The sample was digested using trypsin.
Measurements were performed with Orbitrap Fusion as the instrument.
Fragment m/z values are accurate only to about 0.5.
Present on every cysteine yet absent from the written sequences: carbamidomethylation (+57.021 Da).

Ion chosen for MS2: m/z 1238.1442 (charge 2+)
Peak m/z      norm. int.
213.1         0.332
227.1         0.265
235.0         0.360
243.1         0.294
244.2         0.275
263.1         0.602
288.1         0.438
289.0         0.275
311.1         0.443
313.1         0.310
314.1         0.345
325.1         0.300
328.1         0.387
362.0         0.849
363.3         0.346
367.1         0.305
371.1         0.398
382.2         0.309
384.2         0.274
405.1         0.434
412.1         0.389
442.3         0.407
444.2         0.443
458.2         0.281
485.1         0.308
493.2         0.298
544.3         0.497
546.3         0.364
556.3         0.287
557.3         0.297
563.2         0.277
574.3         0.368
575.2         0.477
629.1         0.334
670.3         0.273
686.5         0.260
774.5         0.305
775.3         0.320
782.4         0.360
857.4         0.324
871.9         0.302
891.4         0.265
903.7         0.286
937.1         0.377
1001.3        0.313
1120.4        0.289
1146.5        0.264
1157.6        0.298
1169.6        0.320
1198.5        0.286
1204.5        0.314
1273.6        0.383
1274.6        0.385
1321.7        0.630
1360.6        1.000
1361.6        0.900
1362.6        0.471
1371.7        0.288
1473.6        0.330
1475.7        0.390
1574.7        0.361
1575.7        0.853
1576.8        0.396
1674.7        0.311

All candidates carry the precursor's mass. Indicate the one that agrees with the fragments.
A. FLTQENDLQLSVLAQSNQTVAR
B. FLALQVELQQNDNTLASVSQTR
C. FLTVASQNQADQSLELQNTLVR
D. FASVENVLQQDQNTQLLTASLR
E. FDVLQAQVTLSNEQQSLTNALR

FDVLQAQVTLSNEQQSLTNALR (E).

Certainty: confident, 99%
Fragment assignments:
a2: 235.0
b2: 263.1
y2: 288.1
b3: 362.0
y5-H2O: 556.3
y5-NH3: 557.3
y5: 574.3
a5: 575.2
y6-NH3: 670.3
y7: 774.5
y17++: 937.1
y18++: 1001.3
y11: 1273.6
y11 isotope: 1274.6
y12: 1360.6
y12 isotope: 1361.6
y13: 1473.6
y14: 1574.7